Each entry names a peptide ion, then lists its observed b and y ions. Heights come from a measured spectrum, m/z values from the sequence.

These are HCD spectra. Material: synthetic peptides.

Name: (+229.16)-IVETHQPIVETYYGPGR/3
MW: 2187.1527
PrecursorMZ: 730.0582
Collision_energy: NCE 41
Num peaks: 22
175.119 20 y1
232.140 1 y2
329.193 9 y3
343.254 56 b1
386.215 18 y4
405.240 16 b5++
442.323 37 b2
469.269 21 b6++
517.795 2 b7++
549.278 13 y5
571.365 100 b3
574.337 1 b8++
672.413 98 b4
688.393 1 b10++
712.341 10 y6
809.472 18 b5
813.389 25 y7
937.530 5 b6
942.432 20 y8
1041.500 25 y9
1154.584 9 y10
1251.637 39 y11

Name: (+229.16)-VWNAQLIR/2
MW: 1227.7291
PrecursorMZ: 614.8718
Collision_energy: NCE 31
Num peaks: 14
175.119 76 y1
288.203 5 y2
329.239 64 b1
401.287 4 y3
515.318 13 b2
529.346 2 y4
600.383 10 y5
629.361 21 b3
700.398 22 b4
714.426 21 y6
828.457 68 b5
900.505 100 y7
941.541 61 b6
1054.625 32 b7

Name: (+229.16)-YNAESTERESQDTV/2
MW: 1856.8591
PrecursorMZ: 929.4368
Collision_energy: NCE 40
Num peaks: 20
219.134 13 y2
393.234 66 b1
507.276 55 b2
578.314 42 b3
590.793 20 b8++
655.315 8 b9++
698.831 8 b10++
707.356 77 b4
762.860 8 b11++
794.388 29 b5
820.373 100 b12++
834.395 20 y7
870.897 16 b13++
895.436 29 b6
1024.479 35 b7
1064.485 7 y9
1151.517 25 y10
1280.560 9 y11
1351.597 19 y12
1465.640 19 y13

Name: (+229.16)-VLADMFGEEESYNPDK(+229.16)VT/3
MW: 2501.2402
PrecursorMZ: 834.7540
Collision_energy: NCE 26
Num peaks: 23
219.134 2 y2
329.239 3 b1
394.739 27 y5++
442.323 2 b2
451.761 8 y6++
513.360 5 b3
576.392 6 y3
628.387 11 b4
691.419 4 y4
705.851 2 y10++
759.427 33 b5
788.472 100 y5
902.514 40 y6
906.496 42 b6
963.517 17 b7
1065.578 11 y7
1092.560 30 b8
1152.610 8 y8
1221.602 10 b9
1281.652 3 y9
1350.645 10 b10
1437.677 6 b11
1600.740 1 b12

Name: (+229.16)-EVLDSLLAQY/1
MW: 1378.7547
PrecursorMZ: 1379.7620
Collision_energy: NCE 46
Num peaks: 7
182.081 1 y1
359.213 100 b1
458.281 40 b2
571.365 16 b3
686.392 81 b4
773.424 17 b5
886.508 2 b6

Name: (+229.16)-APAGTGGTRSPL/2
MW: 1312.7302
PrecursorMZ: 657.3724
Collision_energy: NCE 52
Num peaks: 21
132.102 2 y1
229.155 99 y2
301.207 100 b1
316.187 12 y3
344.193 1 y7++
398.260 10 b2
469.297 17 b3
472.288 4 y4
499.783 1 b9++
526.319 16 b4
627.366 6 b5
630.357 2 y6
684.388 6 b6
687.378 5 y7
741.409 8 b7
788.426 2 y8
842.457 2 b8
845.448 3 y9
916.485 4 y10
1013.537 5 y11
1085.590 1 b10

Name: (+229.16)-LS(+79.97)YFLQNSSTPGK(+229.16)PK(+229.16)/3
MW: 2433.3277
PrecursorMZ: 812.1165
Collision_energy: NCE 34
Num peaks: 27
343.254 25 b1
376.276 6 y1
415.797 2 y3++
444.308 3 y4++
473.328 60 y2
492.834 100 y5++
510.253 9 b2
543.358 18 y6++
586.874 8 y7++
630.390 10 y8++
673.316 2 b3
687.411 13 y9++
751.441 14 y10++
807.983 11 y11++
820.384 10 b4
830.586 3 y3
881.517 10 y12++
887.608 4 y4
933.468 10 b5
963.048 11 y13++
981.511 6 b13++
984.661 31 y5
1061.527 5 b6
1085.708 3 y6
1172.740 3 y7
1175.570 2 b7
1373.815 1 y9

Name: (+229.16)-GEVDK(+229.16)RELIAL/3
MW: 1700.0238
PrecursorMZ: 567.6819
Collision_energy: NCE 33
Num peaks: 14
132.102 5 y1
203.139 8 y2
287.192 1 b1
416.234 6 b2
494.297 3 b5++
515.303 4 b3
536.358 100 y7++
558.350 2 y5
572.348 1 b6++
630.330 51 b4
643.406 3 y9++
693.411 1 b8++
749.953 1 b9++
785.472 1 b10++

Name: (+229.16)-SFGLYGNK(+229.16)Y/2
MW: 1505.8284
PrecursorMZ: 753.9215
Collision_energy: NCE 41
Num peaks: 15
182.081 3 y1
317.202 63 b1
464.271 26 b2
521.292 100 b3
539.339 31 y2
634.376 80 b4
653.382 17 y3
710.403 57 y4
797.440 37 b5
854.461 25 b6
873.467 39 y5
968.504 22 b7
986.551 20 y6
1043.572 23 y7
1190.641 14 y8

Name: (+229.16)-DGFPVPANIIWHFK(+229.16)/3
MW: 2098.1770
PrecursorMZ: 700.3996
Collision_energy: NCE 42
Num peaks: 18
330.705 33 y3++
345.197 10 b1
376.276 60 y1
402.219 16 b2
423.745 4 y4++
523.344 99 y2
549.287 90 b3
646.340 22 b4
660.403 45 y3
677.895 1 y9++
745.408 100 b5
846.482 23 y4
913.498 8 b7
959.566 5 y5
1027.541 22 b8
1140.625 5 b9
1253.709 1 b10
1354.783 1 y9

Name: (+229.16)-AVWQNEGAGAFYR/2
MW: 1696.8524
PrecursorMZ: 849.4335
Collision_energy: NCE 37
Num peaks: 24
175.119 40 y1
301.207 100 b1
338.182 9 y2
400.276 70 b2
485.251 8 y3
556.288 5 y4
586.355 28 b3
613.309 8 y5
684.346 5 y6
714.414 24 b4
741.368 36 y7
828.457 14 b5
870.410 11 y8
957.499 12 b6
984.453 19 y9
1014.521 8 b7
1085.558 5 b8
1112.512 17 y10
1142.579 8 b9
1213.616 11 b10
1298.591 38 y11
1360.685 4 b11
1397.660 18 y12
1523.748 8 b12

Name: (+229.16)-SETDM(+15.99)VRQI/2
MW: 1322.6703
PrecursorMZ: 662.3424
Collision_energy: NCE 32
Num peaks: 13
260.160 17 y2
317.202 25 b1
416.262 12 y3
446.245 39 b2
515.330 19 y4
532.766 100 b7++
547.292 16 b3
596.795 43 b8++
777.392 6 y6
809.355 38 b5
878.440 20 y7
908.423 23 b6
1007.483 11 y8